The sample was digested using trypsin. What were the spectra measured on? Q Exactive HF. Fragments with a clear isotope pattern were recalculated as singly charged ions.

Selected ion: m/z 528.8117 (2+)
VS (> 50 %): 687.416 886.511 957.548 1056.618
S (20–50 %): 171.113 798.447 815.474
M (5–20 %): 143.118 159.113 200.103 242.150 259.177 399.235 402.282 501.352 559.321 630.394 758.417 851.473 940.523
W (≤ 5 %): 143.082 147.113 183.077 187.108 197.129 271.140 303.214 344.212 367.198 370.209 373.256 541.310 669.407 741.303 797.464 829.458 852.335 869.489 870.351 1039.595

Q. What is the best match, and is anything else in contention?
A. {"VAAQGEVVRK": 0.99}

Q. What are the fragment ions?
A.
- 886.51: y8
- 1056.62: parent
- 687.42: y6
- 957.55: y9
- 815.47: y7
- 171.11: b2
- 798.45: y7-NH3
- 143.12: a2
- 200.10: internal AQ
- 399.24: y7-H2O^2
- 501.35: y4
- 242.15: b3
- 630.39: y5
- 402.28: y3
- 940.52: y9-NH3
- 303.21: y2
- 143.08: internal AA
- 370.21: b4
- 271.14: internal AAQ
- 869.49: y8-NH3
- 797.46: y7-H2O
- 147.11: y1
- 344.21: y6^2
- 669.41: y6-H2O